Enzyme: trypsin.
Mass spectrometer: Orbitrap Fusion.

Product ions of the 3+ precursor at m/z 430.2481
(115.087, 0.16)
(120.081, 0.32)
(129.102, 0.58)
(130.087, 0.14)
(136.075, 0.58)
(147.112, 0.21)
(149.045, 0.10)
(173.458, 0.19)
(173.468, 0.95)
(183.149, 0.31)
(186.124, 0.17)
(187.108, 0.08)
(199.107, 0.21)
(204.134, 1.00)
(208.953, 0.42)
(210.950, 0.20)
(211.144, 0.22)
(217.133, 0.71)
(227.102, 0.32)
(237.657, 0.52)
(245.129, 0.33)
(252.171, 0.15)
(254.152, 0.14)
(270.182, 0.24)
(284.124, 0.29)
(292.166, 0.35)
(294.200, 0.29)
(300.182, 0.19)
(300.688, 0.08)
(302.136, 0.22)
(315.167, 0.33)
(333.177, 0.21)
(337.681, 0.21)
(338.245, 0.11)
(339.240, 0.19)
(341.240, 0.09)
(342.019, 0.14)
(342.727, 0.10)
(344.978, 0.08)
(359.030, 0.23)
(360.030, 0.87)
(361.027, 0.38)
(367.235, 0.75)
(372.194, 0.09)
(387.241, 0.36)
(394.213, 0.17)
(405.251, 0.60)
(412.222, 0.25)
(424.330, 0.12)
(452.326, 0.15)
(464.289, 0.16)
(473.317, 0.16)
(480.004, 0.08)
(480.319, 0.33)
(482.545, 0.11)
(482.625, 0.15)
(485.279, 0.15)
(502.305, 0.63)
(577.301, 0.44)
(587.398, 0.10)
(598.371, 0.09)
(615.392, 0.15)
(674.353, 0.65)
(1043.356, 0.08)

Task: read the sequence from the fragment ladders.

A neutral mass of 1287.722 Da follows from the precursor at m/z 430.2481 with charge 3+.

The y ions, taken from the C-terminus, build up from water plus a proton (19.018):
y1 147.112: +128.094 = K
y2 204.134: +57.022 = G
y3 333.177: +129.043 = E
y5 577.301: +244.124 = a gap that could be F + P, or L/I + M
y6 674.353: +97.052 = P
Spacing between the final y ion and MH+: 614.38 = a gap of unknown composition

We read the b series from the N-terminus, starting from a proton (1.007):
b2 292.166: +291.159 = a gap that could be K + Y
b3 405.251: +113.085 = L/I
b4 502.305: +97.054 = P
b5 615.392: +113.087 = L/I

Reading, N- to C-terminus: [gap 291.159]LPLP[gap 244.124]EGK (unresolved stretches are given as masses). Mass does not tell L from I, so L stands for either.

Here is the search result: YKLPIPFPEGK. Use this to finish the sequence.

291.159 Da is YK, whose residues add up to 291.158.
244.124 Da is FP, whose residues add up to 244.121.
The peptide's calculated mass is 1287.723 Da.

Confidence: confident
Labelled peaks: imm. F 120.08; y1-H2O 129.10; y1-NH3 130.09; imm. Y 136.08; y1 147.11; y2-H2O 186.12; y2-NH3 187.11; y2 204.13; int PEG 284.12; b2 292.17; y3-H2O 315.17; y3 333.18; y6^2+ 337.68; int KLP 339.24; b3-H2O 387.24; b3 405.25; y4-H2O 412.22; int KLPI 452.33; b4-NH3 485.28; b4 502.31; y5 577.30; b5 615.39; y6 674.35